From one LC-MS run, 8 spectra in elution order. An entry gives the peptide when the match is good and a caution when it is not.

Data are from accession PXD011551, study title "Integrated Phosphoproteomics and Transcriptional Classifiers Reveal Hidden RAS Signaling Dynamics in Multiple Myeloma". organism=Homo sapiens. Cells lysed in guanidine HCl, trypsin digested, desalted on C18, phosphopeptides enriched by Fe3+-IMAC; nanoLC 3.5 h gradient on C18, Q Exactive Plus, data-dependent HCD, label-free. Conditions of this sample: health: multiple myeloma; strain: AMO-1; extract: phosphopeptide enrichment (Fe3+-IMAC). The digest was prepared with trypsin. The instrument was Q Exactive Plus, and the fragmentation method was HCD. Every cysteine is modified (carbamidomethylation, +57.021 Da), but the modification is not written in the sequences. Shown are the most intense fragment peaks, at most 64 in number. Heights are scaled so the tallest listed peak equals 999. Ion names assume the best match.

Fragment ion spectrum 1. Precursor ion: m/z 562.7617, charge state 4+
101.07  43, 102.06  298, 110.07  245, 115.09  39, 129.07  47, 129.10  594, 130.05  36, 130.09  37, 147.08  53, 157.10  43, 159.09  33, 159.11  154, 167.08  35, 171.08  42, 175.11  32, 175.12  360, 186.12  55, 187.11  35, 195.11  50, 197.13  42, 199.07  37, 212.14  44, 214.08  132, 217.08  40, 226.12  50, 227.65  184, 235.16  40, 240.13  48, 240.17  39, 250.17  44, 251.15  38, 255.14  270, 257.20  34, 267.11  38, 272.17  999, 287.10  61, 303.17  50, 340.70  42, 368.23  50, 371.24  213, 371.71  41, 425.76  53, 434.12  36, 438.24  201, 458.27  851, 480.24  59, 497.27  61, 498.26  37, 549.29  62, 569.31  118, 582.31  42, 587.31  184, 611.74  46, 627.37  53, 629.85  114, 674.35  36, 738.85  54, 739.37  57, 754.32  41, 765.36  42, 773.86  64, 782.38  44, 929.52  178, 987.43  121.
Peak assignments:
175.12 → y1 +R
272.17 → y2 +P
371.24 → y3 +V
186.12 → y3(2+)
458.27 → y4 +S
587.31 → y5 +E
754.32 → y6 +S(+79.97)
611.74 → y10(2+)
257.20 → b2 +KK
129.10 → b2(2+)
250.17 → b4(2+) +EI
371.71 → b6(2+) +QN(+0.98)
582.31 → b10(2+)
255.14 → y2-NH3
569.31 → y5-H2O
987.43 → y9-H3PO4
240.17 → b2-NH3
368.23 → b3-H2O
738.85 → b13-H2O(2+)
782.38 → b14-H3PO4(2+)
159.11 → int(SV-CO)
187.11 → int(SV)
197.13 → int(VP)
199.07 → int(ES-H2O)
217.08 → int(ES)
251.15 → int(LH)
267.11 → int(HE)
287.10 → int(N(+0.98)GN)
101.07 → immonium Q
102.06 → immonium E
110.07 → immonium H
Top hit: KKEIQN(+0.98)GNLHESDS(+79.97)ESVPR
Probability correct: 0.85
Mods: deamidation on N6 and phosphorylation on S14
Monoisotopic mass: 2247.0169 Da
Residues the ladder does not order: E3-I4, Q5-N6, G7-L9, E11-D13

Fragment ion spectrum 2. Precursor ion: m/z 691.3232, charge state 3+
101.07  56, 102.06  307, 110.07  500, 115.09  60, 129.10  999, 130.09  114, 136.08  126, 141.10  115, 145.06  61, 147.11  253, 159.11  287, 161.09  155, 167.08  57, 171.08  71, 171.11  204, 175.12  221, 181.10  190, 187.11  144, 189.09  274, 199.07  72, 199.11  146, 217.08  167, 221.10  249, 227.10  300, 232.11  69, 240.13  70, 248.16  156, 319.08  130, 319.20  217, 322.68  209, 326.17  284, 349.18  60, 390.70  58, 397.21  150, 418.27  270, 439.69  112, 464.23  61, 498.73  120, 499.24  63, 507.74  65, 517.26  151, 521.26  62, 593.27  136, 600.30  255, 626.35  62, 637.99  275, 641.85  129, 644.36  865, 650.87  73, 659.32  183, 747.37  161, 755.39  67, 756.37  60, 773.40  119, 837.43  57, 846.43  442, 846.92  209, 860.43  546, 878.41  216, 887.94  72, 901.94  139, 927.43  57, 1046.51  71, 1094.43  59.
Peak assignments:
147.11 → y1 +K
248.16 → y2 +T
319.20 → y3 +A
418.27 → y4 +V
644.36 → y6 +PE
322.68 → y6(2+)
773.40 → y7 +E
860.43 → y8 +S
189.09 → b2 +TS
517.26 → b5 +KAE
129.10 → y1-H2O
130.09 → y1-NH3
626.35 → y6-H2O
755.39 → y7-H2O
756.37 → y7-NH3
171.08 → b2-H2O
600.30 → b6-H3PO4
349.18 → b7-H3PO4(2+)
439.69 → b8-H2O(2+)
927.43 → b9-H3PO4
464.23 → b9-H3PO4(2+)
1094.43 → b10-H2O
507.74 → b10-H3PO4(2+)
161.09 → a2
326.17 → int(PEV)
397.21 → int(PEVA)
102.06 → immonium E
Top hit: TSKAET(+79.97)PTESVSEPEVATK via the M+1 peak
Probability correct: 0.95
Mods: phosphorylation on T6
Monoisotopic mass: 2069.9406 Da
Residues the ladder does not order: T1-S2, K3-E5, T6-V11, P14-E15

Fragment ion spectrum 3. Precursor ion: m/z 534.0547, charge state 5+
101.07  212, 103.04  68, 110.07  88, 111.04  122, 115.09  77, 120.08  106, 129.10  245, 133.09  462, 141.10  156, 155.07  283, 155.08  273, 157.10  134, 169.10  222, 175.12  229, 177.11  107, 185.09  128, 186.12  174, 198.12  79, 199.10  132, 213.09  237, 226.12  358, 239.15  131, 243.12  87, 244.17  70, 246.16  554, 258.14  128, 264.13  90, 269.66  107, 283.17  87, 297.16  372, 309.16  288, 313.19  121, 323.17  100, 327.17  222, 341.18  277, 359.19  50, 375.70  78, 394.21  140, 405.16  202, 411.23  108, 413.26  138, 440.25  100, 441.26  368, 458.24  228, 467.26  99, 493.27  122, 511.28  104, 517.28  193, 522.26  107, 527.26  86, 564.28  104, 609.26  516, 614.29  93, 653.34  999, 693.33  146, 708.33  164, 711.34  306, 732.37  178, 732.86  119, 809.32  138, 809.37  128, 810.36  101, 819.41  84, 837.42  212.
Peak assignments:
175.12 → y1 +R
246.16 → y2 +A
458.24 → y4 +PD
809.32 → y7 +PSS(+79.97)
405.16 → y7(2+)
441.26 → b5
269.66 → b6(2+) +P
653.34 → b7 +D
327.17 → b7(2+)
375.70 → b8(2+) +P
837.42 → b9 +S
527.26 → y5-H3PO4
264.13 → y5-H3PO4(2+)
614.29 → y6-H3PO4
711.34 → y7-H3PO4
239.15 → b2-NH3
120.08 → b2-NH3(2+)
732.37 → b8-H2O
819.41 → b9-H2O
413.26 → a5
226.12 → int(GAP)
297.16 → int(PAQ)
323.17 → int(PGAP)
394.21 → int(PAQP)
522.26 → int(PGAPAQ)
101.07 → immonium Q
Top hit: VRGGAPDPSPGATATPGAPAQPSS(+79.97)PDAR via the M+1 peak
Probability correct: 0.90
Mods: phosphorylation on S24
Monoisotopic mass: 2664.2293 Da
Residues the ladder does not order: V1-A5, P10-Q21, P22-S24, P25-D26

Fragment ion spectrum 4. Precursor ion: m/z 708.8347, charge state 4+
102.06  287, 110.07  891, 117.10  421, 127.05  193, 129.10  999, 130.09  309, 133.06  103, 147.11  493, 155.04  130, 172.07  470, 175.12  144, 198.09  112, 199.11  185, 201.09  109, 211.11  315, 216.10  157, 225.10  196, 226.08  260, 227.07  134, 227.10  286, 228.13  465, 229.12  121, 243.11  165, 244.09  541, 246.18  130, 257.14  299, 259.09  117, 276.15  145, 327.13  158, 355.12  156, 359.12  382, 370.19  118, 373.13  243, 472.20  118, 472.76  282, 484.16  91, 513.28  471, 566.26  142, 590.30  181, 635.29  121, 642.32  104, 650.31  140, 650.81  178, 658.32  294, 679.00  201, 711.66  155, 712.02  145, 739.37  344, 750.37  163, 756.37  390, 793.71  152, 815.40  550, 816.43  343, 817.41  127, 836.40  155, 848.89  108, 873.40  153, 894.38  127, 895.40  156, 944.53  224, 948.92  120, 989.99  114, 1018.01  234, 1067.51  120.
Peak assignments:
147.11 → y1 +K
246.18 → y2 +V
816.43 → y8
944.53 → y9 +K
711.66 → y19(3+)
228.13 → b2 +VQ
129.10 → y1-H2O
130.09 → y1-NH3
1018.01 → y19-H3PO4(2+)
211.11 → b2-NH3
895.40 → b16-H3PO4(2+)
355.12 → int(NEE-H2O)
373.13 → int(NEE)
472.20 → int(NEEV)
102.06 → immonium E
110.07 → immonium H
Top hit: VQNEEVGPEHDS(+79.97)QETKKLEEGAAVK via the M+1 peak
Probability correct: 0.55
Other candidates: VQNEEVGPEHDSQET(+79.97)KKLEEGAAVK via the M+1 peak (0.30); VQN(+0.98)EEVGPEHDS(+79.97)QETKKLEEGAAVK (0.05)

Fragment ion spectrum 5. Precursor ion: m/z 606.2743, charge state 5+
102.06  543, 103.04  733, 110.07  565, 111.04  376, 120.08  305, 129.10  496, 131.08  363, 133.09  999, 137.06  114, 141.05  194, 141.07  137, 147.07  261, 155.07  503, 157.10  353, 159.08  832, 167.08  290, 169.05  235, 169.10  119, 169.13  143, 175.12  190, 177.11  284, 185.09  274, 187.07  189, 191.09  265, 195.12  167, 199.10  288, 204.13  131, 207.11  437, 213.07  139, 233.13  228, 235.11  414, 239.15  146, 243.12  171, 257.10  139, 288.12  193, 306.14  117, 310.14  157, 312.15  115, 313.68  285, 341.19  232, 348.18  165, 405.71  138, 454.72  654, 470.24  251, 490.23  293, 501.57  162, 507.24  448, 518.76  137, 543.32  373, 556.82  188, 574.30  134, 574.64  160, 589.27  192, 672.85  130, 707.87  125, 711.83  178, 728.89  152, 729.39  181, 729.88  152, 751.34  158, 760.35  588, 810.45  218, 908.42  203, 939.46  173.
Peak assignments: none made
Top hit: no peptide assigned

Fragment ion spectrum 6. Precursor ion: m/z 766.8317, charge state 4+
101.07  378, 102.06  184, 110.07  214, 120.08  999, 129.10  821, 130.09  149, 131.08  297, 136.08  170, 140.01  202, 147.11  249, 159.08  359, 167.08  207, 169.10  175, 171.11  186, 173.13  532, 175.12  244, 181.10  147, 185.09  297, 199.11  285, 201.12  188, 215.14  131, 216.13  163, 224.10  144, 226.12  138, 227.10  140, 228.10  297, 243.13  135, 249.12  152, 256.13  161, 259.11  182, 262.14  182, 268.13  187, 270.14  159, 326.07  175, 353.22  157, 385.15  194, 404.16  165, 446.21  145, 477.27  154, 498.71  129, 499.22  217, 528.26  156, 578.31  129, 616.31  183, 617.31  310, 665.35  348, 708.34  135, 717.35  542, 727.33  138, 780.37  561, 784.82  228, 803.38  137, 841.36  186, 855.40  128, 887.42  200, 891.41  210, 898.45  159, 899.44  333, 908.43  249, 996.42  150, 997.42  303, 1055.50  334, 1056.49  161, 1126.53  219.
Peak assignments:
147.11 → y1 +K
262.14 → y2 +D
477.27 → y4 +SK
578.31 → y5 +T
665.35 → y6 +S
780.37 → y7 +D
908.43 → y8 +Q
1055.50 → y9 +F
528.26 → y9(2+)
1126.53 → y10 +A
803.38 → y14(2+)
887.42 → y16(2+) +PA
159.08 → b2 +SA
326.07 → b3 +S(+79.97)
129.10 → y1-H2O
130.09 → y1-NH3
891.41 → y8-NH3
446.21 → y8-NH3(2+)
228.10 → b3-H3PO4
131.08 → a2
101.07 → immonium Q
102.06 → immonium E
110.07 → immonium H
120.08 → immonium F
Top hit: SAS(+79.97)PTIEAQGTS(+79.97)PAHDNIAFQDSTSKDK via the M+1 peak
Probability correct: 0.70
Other candidates: SAS(+79.97)PTIEAQGT(+79.97)SPAHDNIAFQDSTSKDK via the M+1 peak (0.10); SAS(+79.97)PT(+79.97)IEAQGTSPAHDNIAFQDSTSKDK via the M+1 peak (0.05)

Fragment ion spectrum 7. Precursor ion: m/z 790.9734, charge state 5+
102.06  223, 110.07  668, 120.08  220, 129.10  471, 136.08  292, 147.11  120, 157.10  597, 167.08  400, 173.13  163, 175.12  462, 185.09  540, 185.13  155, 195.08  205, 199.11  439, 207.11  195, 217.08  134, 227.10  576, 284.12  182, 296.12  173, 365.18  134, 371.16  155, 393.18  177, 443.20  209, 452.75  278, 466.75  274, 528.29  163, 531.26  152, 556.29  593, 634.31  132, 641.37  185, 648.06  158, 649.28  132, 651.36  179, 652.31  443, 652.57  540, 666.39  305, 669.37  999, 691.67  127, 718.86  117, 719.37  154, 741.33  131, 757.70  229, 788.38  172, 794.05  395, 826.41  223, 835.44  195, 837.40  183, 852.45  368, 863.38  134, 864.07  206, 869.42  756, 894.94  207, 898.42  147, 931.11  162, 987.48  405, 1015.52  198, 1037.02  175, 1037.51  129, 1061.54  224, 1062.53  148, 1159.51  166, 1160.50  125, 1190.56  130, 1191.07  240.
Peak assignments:
175.12 → y1 +R
666.39 → y5
852.45 → y7 +AD
1015.52 → y8 +Y
718.86 → y13(2+)
826.41 → y15(2+) +SQ
894.94 → y16(2+) +H
987.48 → y18(2+) +GQ
1037.02 → y19(2+) +V
691.67 → y19(3+)
1190.56 → y22(2+) +GSY
794.05 → y22(3+)
869.42 → y24(3+) +PE
898.42 → y25(3+) +S
443.20 → b4
556.29 → b5 +L
669.37 → b6 +L
1159.51 → b10
651.36 → b6-H2O
835.44 → b8-H3PO4
466.75 → b9-H3PO4(2+)
1061.54 → b10-H3PO4
207.11 → a2
528.29 → a5
641.37 → a6
129.10 → int(VG-CO)
157.10 → int(VG)
167.08 → int(PS-H2O)
185.09 → int(PS)
199.11 → int(PE-CO)
227.10 → int(PE)
284.12 → int(PEG)
371.16 → int(SPEG)
102.06 → immonium E
110.07 → immonium H
120.08 → immonium F
136.08 → immonium Y
1191.07 → y22(2+) iso1
Top hit: SFAHLLPS(+79.97)PEPSPEGSYVGQHSQGLGGHYADSYLKR via the M+2 peak
Probability correct: 0.95
Mods: phosphorylation on S8
Monoisotopic mass: 3947.8268 Da
Residues the ladder does not order: S1-H4, P7-E10, P13-E14, G15-Y17, G19-Q20, S22-Q23, G24-H28, A30-D31, S32-K35

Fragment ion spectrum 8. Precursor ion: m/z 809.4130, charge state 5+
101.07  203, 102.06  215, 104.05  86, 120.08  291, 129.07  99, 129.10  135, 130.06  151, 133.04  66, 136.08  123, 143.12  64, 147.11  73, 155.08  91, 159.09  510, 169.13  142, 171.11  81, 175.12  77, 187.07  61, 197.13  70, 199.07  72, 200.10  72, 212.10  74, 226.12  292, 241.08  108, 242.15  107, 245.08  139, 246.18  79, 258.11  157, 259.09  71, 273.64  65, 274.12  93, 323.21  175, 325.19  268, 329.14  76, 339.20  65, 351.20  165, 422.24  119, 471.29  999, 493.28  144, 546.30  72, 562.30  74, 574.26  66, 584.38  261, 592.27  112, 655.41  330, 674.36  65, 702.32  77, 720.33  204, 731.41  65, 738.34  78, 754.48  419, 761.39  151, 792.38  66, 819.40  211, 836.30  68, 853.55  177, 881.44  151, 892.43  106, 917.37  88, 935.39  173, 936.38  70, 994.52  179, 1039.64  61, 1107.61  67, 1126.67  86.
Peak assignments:
147.11 → y1 +K
246.18 → y2 +V
471.29 → y4 +PQ
584.38 → y5 +L
655.41 → y6 +A
754.48 → y7 +V
853.55 → y8 +V
1126.67 → y10 +SW
187.07 → b2 +EG
258.11 → b3 +A
935.39 → b9
129.10 → y1-H2O
738.34 → b8-H3PO4
917.37 → b9-H2O
102.06 → a1
129.07 → int(GA)
143.12 → int(VA-CO)
155.08 → int(PG)
169.13 → int(PV-CO)
171.11 → int(VA)
197.13 → int(PV)
200.10 → int(AQ)
226.12 → int(PQ)
242.15 → int(LQ)
274.12 → int(SW)
325.19 → int(PVQ)
329.14 → int(QEA)
339.20 → int(LPQ)
351.20 → int(VPGP)
422.24 → int(PGPVA)
493.28 → int(PGPVAA)
101.07 → immonium Q
133.04 → immonium C(cam)
159.09 → immonium W
Top hit: EGASS(+79.97)PVQVPGPVAASTEALLQEAQCSGLSWVVALPQVK via the M+2 peak
Probability correct: 0.75
Other candidates: EGAS(+79.97)SPVQVPGPVAASTEALLQEAQCSGLSWVVALPQVK via the M+2 peak (0.15)